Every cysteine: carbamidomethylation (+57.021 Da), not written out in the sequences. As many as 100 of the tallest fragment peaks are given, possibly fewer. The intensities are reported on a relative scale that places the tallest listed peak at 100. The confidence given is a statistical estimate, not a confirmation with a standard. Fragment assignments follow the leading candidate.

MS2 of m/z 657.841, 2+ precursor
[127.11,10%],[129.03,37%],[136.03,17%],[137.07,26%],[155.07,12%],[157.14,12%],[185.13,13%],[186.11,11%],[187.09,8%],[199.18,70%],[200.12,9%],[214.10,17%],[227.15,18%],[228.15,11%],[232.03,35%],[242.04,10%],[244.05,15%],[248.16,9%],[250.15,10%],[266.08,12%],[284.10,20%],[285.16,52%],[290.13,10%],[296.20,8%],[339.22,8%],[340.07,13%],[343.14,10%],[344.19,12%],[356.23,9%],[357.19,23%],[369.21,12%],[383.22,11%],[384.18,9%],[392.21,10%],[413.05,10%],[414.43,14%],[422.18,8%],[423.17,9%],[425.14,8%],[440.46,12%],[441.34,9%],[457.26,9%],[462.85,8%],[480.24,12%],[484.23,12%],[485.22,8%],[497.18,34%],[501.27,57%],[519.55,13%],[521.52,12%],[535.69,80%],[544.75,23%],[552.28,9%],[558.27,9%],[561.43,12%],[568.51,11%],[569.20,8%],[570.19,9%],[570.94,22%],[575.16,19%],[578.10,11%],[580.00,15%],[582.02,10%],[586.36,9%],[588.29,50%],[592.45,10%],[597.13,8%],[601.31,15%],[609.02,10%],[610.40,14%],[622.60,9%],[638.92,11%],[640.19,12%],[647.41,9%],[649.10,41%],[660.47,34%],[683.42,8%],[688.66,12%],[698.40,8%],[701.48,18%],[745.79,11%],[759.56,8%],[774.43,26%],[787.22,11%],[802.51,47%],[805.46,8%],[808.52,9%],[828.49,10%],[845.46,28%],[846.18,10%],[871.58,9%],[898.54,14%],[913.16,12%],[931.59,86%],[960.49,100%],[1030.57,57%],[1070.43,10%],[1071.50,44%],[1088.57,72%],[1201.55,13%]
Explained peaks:
- 155.07: y1+ +K(+8.01)
- 284.10: y2+ +E
- 383.22: y3+ +V
- 497.18: y4+ +N
- 660.47: y5+ +Y
- 774.43: y6+ +N
- 845.46: y7+ +A
- 960.49: y8+ +D
- 1088.57: y9+ +Q
- 544.75: y9++
- 1201.55: y10+ +L
- 601.31: y10++
- 227.15: b2+ +LL
- 480.24: y4-NH3+
- 1071.50: y9-NH3+
- 199.18: a2+
- 649.10: precursor-H2O++
- 136.03: imm Y
Possible identities: {"LLQDANYNVEK(+8.01)": "almost certain, 99%"}
Theoretical neutral mass: 1313.6707 Da; Bond coverage: 10 of 10; Protein's organism: Homo sapiens; Neutral mass: 1313.667 Da

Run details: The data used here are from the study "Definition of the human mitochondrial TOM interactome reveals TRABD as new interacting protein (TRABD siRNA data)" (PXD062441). Species: Homo sapiens. The sample: strain: HEK293 Flp-In T-REx; material: whole cell lysate; medium: SILAC DMEM high glucose with 10% dialyzed FBS; time: 72 h after siRNA transfection; silac mix: TRABD siRNA versus non-targeting siRNA. The digesting enzyme was trypsin. MS/MS on Orbitrap Ascend, fragmentation by HCD. Fragments were measured at unit resolution, so match them within 0.5 m/z.